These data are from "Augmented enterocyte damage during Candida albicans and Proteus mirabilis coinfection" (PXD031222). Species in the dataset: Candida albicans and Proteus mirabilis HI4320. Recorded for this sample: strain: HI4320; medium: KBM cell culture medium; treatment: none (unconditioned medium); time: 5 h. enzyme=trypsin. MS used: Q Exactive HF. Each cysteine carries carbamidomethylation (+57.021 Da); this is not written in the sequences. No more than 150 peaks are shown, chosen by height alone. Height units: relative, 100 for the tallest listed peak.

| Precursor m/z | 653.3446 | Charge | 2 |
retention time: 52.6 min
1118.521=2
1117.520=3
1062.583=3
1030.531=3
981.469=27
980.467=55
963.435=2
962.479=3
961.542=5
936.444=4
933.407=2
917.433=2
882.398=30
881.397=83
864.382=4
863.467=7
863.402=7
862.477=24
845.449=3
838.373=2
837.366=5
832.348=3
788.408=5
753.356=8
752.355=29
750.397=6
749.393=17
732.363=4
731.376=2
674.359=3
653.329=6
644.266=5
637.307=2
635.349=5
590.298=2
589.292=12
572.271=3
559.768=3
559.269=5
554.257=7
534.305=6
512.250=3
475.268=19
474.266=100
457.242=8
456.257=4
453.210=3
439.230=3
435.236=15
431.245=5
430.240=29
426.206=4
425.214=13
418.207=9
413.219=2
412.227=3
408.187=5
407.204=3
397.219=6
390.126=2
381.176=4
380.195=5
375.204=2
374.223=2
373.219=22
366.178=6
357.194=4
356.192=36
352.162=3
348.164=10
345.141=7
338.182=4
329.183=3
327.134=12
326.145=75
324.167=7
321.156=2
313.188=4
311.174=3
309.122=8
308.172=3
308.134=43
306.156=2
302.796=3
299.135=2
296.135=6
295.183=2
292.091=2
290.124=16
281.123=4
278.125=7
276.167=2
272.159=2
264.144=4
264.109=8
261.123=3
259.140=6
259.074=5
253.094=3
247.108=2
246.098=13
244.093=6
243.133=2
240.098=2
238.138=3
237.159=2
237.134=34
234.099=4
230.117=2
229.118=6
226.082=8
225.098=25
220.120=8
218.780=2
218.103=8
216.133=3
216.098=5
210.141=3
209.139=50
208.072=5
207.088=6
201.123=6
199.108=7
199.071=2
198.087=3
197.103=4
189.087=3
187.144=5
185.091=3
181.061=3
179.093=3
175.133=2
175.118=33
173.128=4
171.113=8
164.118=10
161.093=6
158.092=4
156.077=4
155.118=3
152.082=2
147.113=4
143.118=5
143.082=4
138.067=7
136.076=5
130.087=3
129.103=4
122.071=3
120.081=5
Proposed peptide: ENTVINTVPYR
Confidence in the match: 0.99
Modified residues: none | Calculated monoisotopic mass: 1304.6725 Da | Precursor error: +1.7 ppm | Intensity explained: 14% | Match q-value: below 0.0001 | Protein: Peptidoglycan D,D-transpeptidase FtsI (ftsI, B4F117) | Observed mass: 1304.675 Da
Fragment ions: 175.118 = y1 | 338.182 = y2 | 435.236 = y3 | 534.305 = y4 | 635.349 = y5 | 749.393 = y6 | 375.204 = y6^2 | 862.477 = y7 | 961.542 = y8 | 1062.583 = y9 | 244.093 = b2 | 345.141 = b3 | 158.092 = y1-NH3 | 321.156 = y2-NH3 | 418.207 = y3-NH3 | 731.376 = y6-H2O | 732.363 = y6-NH3 | 845.449 = y7-NH3 | 226.082 = b2-H2O | 327.134 = b3-H2O | 216.098 = a2 | 136.076 = imm. Y | 750.397 = y6 isotope